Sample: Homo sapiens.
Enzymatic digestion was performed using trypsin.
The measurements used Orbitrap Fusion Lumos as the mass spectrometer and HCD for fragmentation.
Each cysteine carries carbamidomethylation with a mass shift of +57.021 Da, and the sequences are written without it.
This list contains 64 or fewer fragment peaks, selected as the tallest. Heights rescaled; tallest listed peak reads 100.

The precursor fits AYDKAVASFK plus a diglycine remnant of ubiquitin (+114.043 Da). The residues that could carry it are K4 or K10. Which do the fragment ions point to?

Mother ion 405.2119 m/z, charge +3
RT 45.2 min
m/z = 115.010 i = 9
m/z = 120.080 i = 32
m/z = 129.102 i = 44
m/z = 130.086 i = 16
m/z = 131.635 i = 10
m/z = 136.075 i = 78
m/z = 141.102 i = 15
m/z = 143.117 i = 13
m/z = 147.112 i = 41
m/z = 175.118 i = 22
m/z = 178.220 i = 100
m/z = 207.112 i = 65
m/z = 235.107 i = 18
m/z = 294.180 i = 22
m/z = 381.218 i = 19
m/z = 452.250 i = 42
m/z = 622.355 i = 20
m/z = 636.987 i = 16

The modification sits at K4, so the peptide is AYDK(+114.04)AVASFK. Ion(s) y1 at 147.112, y2 at 294.180 and y4 at 452.250: match for K4, no match for K10.

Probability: 99%
Peak assignments: {"136.075": "Y immonium", "207.112": "a2", "129.102": "y1-H2O", "452.250": "y4", "147.112": "y1", "120.080": "F immonium", "294.180": "y2", "622.355": "y6", "235.107": "b2", "130.086": "y1-NH3"}